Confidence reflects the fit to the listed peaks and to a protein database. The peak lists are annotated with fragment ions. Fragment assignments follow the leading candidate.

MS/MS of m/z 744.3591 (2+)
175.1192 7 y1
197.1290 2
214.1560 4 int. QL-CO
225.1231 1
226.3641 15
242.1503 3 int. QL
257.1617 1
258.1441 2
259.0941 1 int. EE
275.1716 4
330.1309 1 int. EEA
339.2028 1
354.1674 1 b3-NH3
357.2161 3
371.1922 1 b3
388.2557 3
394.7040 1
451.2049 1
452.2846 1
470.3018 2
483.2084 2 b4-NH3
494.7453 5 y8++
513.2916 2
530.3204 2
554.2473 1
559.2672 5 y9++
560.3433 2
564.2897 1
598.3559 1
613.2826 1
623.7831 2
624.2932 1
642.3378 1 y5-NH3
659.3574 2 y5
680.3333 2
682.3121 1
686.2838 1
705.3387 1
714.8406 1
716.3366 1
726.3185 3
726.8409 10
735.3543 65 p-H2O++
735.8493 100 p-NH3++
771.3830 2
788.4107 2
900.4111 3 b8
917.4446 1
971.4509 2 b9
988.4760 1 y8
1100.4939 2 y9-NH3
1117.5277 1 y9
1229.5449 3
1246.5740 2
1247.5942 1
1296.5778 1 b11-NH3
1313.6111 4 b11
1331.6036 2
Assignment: EQLEEEAAARE[Carbamidomethyl]R (prob. 40%); alternatively something unlisted (prob. 60%)

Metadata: The material is from Homo sapiens. Pan-14-3-3 antibody immunoprecipitation from 1 mg lysate on protein A/G magnetic beads, on-bead trypsin digestion, C18 desalting; nanoLC C18 50 cm, 68 min gradient, Orbitrap Exploris 480, DDA HCD positive mode. Sample details: strain: MCF7; material: cells; extract: pan-14-3-3 immunoprecipitation. Proteolysis: trypsin. Acquired on Orbitrap Exploris 480 with HCD.